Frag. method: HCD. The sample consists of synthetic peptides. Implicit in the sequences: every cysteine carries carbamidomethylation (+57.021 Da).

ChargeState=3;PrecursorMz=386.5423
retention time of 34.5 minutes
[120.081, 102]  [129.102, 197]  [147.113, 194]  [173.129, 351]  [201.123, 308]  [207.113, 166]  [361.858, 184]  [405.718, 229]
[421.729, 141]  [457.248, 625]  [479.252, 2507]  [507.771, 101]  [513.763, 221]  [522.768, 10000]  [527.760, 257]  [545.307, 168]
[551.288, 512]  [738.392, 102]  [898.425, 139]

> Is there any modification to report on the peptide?
Modifications to report: none.

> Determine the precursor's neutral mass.
From (m/z − 1.00728) × 3 we get 1156.605 Da.

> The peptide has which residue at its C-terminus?
K = lysine.

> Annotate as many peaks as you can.
y1 = 147.113, y6^2 = 405.718, y7^2 = 479.252, y8^2 = 522.768, b2 = 201.123, y1-H2O = 129.102, y8-H2O^2 = 513.763, a2 = 173.129, imm F = 120.081

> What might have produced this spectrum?
ISFIRSFCK
Match confidence: 99%

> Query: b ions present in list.
b2.

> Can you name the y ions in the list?
y1, y6, y7 and y8.